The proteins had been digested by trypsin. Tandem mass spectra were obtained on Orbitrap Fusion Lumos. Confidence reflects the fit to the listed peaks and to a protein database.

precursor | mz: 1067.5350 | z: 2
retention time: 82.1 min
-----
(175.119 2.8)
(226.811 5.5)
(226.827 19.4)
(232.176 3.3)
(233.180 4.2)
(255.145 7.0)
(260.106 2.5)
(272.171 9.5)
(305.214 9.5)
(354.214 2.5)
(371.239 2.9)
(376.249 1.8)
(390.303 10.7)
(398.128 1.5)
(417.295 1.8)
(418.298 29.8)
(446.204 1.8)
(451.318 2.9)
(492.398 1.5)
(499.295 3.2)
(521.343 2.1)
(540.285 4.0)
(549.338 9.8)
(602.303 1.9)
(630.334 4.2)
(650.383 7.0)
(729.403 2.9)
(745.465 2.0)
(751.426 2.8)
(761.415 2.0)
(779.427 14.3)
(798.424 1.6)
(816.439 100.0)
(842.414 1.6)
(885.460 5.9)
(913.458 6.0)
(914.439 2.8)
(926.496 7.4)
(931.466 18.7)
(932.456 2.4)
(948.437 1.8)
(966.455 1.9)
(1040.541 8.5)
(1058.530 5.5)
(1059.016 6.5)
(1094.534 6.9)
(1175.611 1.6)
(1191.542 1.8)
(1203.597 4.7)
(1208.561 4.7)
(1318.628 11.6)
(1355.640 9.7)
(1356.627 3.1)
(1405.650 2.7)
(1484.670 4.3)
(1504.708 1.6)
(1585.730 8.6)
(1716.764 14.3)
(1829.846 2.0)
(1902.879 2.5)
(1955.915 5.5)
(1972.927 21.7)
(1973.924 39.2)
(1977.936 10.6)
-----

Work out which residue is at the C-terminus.
Residue: arginine (R).

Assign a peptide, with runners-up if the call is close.
[+304.2071]-LMTEFNYN[+0.9840]SVMQVPR
Match confidence: 99%
Close rivals: none close

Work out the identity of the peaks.
175.12 -> y1, 255.15 -> y2-NH3, 260.11 -> int MQ, 272.17 -> y2, 305.21 -> intact tag, 354.21 -> y3-NH3, 371.24 -> y3, 390.30 -> a1, 418.30 -> b1, 446.20 -> int SVMQ, 499.30 -> y4, 521.34 -> a2, 549.34 -> b2, 630.33 -> y5, 650.38 -> b3, 729.40 -> y6, 761.42 -> b4-H2O, 779.43 -> b4, 798.42 -> y7-H2O, 816.44 -> y7, 913.46 -> y8-H2O, 914.44 -> y8-NH3, 926.50 -> b5, 931.47 -> y8, 1040.54 -> b6, 1058.53 -> precursor-H2O++, 1059.02 -> precursor-NH3++, 1094.53 -> y9, 1175.61 -> a7, 1191.54 -> y10-NH3, 1203.60 -> b7, 1208.56 -> y10, 1318.63 -> b8, 1355.64 -> y11, 1405.65 -> b9, 1484.67 -> y12, 1504.71 -> b10, 1585.73 -> y13, 1716.76 -> y14

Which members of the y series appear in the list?
y1, y2, y3, y4, y5, y6, y7, y8, y9, y10, y11, y12, y13 and y14.

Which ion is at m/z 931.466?
At m/z 931.466 the ion is y8, which denotes the last 8 residues (NSVMQVPR), charge 1+.